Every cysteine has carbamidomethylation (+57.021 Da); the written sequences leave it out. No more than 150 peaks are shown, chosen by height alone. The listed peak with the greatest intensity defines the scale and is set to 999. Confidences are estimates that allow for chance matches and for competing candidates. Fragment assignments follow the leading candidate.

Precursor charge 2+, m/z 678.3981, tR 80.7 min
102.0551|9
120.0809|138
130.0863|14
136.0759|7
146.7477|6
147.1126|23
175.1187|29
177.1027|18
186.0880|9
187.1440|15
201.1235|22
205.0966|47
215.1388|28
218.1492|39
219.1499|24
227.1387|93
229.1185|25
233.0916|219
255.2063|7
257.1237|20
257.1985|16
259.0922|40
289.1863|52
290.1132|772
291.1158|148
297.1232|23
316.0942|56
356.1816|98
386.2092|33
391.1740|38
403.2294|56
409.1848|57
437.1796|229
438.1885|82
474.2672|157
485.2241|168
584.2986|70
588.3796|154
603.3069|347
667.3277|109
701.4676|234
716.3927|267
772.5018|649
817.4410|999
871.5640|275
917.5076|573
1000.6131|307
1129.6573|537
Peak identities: 175.1187 y1+; 588.3796 y5+; 701.4676 y6+; 772.5018 y7+; 871.5640 y8+; 1000.6131 y9+; 1129.6573 y10+; 227.1387 b2+; 356.1816 b3+; 485.2241 b4+; 102.0551 E immonium
Assignment: (fo)-VVEEVALIATKR (prob. 85%) / something else (prob. 15%)
Precursor error: -0.3 ppm
Protein match: Uncharacterized protein (CHLRE_12g498250v5, A8JGK1)
Protein positions: 34-45
Measured neutral mass: 1354.782 Da

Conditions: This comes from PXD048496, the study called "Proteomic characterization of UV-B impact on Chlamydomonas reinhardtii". The analysed material came from Chlamydomonas reinhardtii. The sample: material: cells, membrane-enriched pellet; treatment: UV-B; time: 16 h; medium: High Salt Medium. The sample was digested using trypsin. Instrument of acquisition: Q Exactive HF.